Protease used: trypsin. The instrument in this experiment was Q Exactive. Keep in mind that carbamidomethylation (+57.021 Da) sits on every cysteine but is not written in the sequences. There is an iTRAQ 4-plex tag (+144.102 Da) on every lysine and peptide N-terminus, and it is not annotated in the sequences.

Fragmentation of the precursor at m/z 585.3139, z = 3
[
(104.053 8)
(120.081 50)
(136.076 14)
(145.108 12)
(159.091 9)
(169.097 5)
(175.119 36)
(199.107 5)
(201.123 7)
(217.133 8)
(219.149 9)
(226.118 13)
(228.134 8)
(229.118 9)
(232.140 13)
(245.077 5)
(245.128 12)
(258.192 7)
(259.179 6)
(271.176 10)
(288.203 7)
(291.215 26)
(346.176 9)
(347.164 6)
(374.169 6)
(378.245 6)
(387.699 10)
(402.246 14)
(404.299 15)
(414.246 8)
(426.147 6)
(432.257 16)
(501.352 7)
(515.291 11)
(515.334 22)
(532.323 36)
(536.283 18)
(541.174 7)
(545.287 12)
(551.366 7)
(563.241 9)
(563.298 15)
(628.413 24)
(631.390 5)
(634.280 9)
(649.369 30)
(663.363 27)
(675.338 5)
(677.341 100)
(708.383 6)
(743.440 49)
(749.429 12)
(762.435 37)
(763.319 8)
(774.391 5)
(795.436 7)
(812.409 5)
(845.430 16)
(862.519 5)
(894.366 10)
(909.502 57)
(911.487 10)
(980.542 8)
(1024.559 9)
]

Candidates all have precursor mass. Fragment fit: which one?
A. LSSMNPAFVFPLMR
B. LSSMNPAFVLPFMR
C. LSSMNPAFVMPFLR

Pick C, LSSMNPAFVMPFLR.

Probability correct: 0.99
Fragment ions:
* 677.341 = b5
* 909.502 = y7
* 120.081 = imm F
* 762.435 = y6
* 175.119 = y1
* 532.323 = y4
* 663.363 = y5
* 845.430 = b7
* 432.257 = b3
* 563.298 = b4
* 245.128 = int(PF)
* 145.108 = whole tag
* 545.287 = b4-H2O
* 271.176 = y2-NH3
* 104.053 = imm M
* 217.133 = int(PF-CO)
* 414.246 = b3-H2O
* 980.542 = y8
* 258.192 = b1
* 288.203 = y2
* 169.097 = int(PA)
* 774.391 = b6